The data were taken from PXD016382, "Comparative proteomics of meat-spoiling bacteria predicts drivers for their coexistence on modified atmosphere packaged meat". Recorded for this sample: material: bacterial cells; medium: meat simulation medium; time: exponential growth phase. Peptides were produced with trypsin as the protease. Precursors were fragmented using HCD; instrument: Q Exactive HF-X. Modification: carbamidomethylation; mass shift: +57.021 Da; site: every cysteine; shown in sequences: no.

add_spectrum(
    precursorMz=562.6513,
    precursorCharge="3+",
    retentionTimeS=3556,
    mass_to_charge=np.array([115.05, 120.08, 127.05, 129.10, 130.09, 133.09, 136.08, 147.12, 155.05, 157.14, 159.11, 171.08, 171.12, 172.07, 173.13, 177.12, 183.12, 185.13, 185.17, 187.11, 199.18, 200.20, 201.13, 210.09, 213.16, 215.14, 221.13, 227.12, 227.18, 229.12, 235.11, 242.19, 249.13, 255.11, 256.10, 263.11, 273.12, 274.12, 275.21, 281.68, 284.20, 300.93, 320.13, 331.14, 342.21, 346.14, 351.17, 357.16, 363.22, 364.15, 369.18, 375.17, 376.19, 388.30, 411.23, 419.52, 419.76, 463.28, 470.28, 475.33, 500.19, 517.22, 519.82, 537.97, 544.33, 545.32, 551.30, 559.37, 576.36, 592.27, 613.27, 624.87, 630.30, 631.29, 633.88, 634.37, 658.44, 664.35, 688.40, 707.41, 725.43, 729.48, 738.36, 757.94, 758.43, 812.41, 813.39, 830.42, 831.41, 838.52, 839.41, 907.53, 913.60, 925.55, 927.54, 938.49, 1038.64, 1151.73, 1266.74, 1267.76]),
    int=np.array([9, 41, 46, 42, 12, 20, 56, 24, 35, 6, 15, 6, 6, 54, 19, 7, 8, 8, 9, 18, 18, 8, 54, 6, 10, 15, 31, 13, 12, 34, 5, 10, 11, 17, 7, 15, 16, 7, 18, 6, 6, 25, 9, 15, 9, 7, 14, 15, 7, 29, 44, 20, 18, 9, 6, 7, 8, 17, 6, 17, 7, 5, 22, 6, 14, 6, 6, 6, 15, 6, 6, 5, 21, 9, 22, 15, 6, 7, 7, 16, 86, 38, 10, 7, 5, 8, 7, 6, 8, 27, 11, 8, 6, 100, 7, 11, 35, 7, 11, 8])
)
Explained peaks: 147.12 y1, 275.21 y2, 388.30 y3, 475.33 y4, 281.68 y5(2+), 725.43 y6, 363.22 y6(2+), 838.52 y7, 419.76 y7(2+), 925.55 y8, 463.28 y8(2+), 1038.64 y9, 519.82 y9(2+), 1151.73 y10, 576.36 y10(2+), 1266.74 y11, 633.88 y11(2+), 707.41 y12(2+), 757.94 y13(2+), 172.07 b2, 273.12 b3, 129.10 y1-H2O, 130.09 y1-NH3, 907.53 y8-H2O, 624.87 y11-H2O(2+), 155.05 b2-NH3, 255.11 b3-H2O, 256.10 b3-NH3, 517.22 b5-H2O, 630.30 b6-H2O, 631.29 b6-NH3, 830.42 b8-H2O, 831.41 b8-NH3, 173.13 int(LS-CO), 183.12 int(LS-H2O), 199.18 int(LL-CO), 201.13 int(LS), 221.13 int(TF-CO), 227.18 int(LL), 229.12 int(DL), 242.19 int(LK), 249.13 int(TF), 263.11 int(FD), 342.21 int(DLL), 346.14 int(TFD-H2O), 364.15 int(TFD), 376.19 int(FDL), 120.08 immonium F, 136.08 immonium Y
Proposed peptides: {"GNTFDLLSLYSSLKK": 0.99}
Theoretical neutral mass: 1684.9036 Da | Precursor error: +16.9 ppm | Matched intensity: 65% | Bond coverage: 13 of 14 | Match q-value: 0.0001 | Precursor neutral mass: 1684.932 Da